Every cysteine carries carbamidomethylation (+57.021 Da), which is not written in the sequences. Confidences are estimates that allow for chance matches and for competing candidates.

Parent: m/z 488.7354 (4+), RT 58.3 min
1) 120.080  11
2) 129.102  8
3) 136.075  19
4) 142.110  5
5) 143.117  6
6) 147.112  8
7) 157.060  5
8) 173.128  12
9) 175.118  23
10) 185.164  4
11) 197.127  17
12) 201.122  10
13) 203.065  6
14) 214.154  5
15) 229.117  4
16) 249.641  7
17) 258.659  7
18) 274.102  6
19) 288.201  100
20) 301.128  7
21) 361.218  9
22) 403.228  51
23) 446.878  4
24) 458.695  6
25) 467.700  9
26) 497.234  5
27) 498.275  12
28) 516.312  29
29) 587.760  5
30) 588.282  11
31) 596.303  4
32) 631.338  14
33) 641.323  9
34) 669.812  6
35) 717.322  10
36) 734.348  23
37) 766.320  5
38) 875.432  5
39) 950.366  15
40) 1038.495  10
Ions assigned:
| m/z | ion |
|---|---|
| 136.075 | immonium Y |
| 175.118 | y1+ |
| 214.154 | a2+ |
| 249.641 | y4++ |
| 274.102 | internal SDA |
| 361.218 | y3+ |
| 446.878 | y10+++ |
| 497.234 | b5-H2O+ |
| 498.275 | y4+ |
| 587.760 | b10-H2O++ |
| 588.282 | y9++ |
| 596.303 | b6-H2O+ |
| 669.812 | y10++ |
| 875.432 | y7+ |
| 1038.495 | y8+ |
Rank 1: QLSDAVYHYDYVHSVR
Match confidence: high
Other candidates: -
Chemical formula: C88H126N24O27
Intensity explained: 26%
Observed mass: 1950.912 Da
Residues the ladder does not order: Q1-V6, D10-V12, S14-V15

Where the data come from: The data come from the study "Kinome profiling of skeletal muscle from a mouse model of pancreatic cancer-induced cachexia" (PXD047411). Taxon: Mus musculus. The sample: strain: C57BL/6J; material: quadriceps muscle; extract: multiplexed kinase inhibitor bead enrichment. Digestion of the proteins employed trypsin. Spectra were acquired by HCD fragmentation; the instrument was Q Exactive HF.